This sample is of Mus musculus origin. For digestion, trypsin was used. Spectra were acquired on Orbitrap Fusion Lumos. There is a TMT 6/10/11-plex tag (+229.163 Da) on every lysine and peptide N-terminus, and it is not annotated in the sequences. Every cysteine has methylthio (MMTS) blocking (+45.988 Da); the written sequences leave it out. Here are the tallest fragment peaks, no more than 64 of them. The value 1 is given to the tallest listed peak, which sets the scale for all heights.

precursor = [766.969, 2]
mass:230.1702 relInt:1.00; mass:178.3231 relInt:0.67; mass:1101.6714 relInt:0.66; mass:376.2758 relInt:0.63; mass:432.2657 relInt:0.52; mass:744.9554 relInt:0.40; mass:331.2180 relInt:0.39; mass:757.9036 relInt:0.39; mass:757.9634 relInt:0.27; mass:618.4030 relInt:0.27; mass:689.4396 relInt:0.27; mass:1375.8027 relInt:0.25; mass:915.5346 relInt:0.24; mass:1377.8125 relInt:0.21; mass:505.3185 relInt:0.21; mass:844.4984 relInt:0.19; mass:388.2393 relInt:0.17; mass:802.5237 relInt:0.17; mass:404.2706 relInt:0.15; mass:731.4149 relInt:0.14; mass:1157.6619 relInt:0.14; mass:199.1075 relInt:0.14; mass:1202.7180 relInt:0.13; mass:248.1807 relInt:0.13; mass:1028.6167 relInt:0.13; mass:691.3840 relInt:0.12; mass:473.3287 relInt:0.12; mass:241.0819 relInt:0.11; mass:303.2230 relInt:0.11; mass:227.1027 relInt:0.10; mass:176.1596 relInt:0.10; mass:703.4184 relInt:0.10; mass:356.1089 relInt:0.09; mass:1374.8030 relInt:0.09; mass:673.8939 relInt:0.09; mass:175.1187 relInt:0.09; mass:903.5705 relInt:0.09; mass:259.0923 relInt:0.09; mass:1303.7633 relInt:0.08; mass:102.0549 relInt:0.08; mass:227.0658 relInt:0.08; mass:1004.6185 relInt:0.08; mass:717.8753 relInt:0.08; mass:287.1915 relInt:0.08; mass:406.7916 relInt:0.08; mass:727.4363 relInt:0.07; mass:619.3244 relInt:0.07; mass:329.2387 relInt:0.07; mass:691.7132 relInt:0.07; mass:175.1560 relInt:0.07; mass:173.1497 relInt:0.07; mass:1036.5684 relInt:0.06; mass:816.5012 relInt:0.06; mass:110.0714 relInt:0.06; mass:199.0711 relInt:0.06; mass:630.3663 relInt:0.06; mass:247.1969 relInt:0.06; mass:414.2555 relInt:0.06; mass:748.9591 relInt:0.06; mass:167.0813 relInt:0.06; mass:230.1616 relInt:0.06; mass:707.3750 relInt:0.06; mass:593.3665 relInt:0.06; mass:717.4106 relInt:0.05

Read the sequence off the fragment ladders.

With m/z 766.969 and charge 2+, the precursor has a neutral mass of 1531.923 Da.

y series, read from the C-terminus, beginning at water plus a proton (19.018):
y1 376.2758: +357.2580 = K(+229.16)
y2 505.3185: +129.0427 = E
y3 618.4030: +113.0845 = L/I
y4 689.4396: +71.0366 = A
y5 802.5237: +113.0841 = L/I
y6 903.5705: +101.0468 = T
y7 1004.6185: +101.0480 = T
y8 1101.6714: +97.0529 = P
y9 1202.7180: +101.0466 = T
MH+ minus the last y ion: 330.21 = T with the terminal +229.16

b ladder from the N-terminus, baseline proton = 1.007:
b1 331.2180: +330.2107 = T with the terminal +229.16
b2 432.2657: +101.0477 = T
b4 630.3663: +198.1006 = perhaps P + T (order unknown)
b5 731.4149: +101.0486 = T
b6 844.4984: +113.0835 = L/I
b7 915.5346: +71.0362 = A
b8 1028.6167: +113.0821 = L/I
b9 1157.6619: +129.0452 = E
Delta (MH+ - H2O - last b): 357.26 = K(+229.16)

TTPTTLALEK, calculated mass 1531.923 Da, is the peptide that was matched. The steps do not tell L from I, so the letters chosen there are not shown by the ladders.

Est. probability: 0.99
Fragment annotation: Imm-E = 102.0549, int. TP = 199.1075, intact tag = 230.1702, a1+ = 303.2230, b1+ = 331.2180, y1+ = 376.2758, a2+ = 404.2706, b2-H2O+ = 414.2555, b2+ = 432.2657, y2+ = 505.3185, y3+ = 618.4030, b4+ = 630.3663, y4+ = 689.4396, a5+ = 703.4184, b5+ = 731.4149, parent-H2O++ = 757.9634, y5+ = 802.5237, a6+ = 816.5012, b6+ = 844.4984, y6+ = 903.5705, b7+ = 915.5346, y7+ = 1004.6185, b8+ = 1028.6167, y8+ = 1101.6714, b9+ = 1157.6619, y9+ = 1202.7180